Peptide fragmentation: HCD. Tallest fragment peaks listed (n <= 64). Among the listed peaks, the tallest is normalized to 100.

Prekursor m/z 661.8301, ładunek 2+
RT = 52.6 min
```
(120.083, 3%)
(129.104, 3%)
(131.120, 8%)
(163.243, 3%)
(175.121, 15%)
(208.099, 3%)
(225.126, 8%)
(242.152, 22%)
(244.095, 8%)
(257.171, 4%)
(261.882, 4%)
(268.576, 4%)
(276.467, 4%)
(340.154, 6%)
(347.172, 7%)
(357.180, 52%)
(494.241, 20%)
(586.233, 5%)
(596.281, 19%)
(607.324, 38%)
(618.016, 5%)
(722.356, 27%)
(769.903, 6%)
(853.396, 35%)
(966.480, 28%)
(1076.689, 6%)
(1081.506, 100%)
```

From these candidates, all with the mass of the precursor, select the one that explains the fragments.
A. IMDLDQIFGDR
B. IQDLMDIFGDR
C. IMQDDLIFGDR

B; IQDLMDIFGDR. For the b and y ions, the match counts are 4 for A, 10 for B and 4 for C.

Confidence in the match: 0.99
What each peak is: 1081.506 y9; 357.180 b3; 607.324 y5; 853.396 y7; 966.480 y8; 722.356 y6; 242.152 b2; 494.241 y4; 596.281 y10-H2O^2+; 175.121 y1; 244.095 int(QD); 225.126 b2-NH3; 347.172 y3; 340.154 b3-NH3; 120.083 Imm-F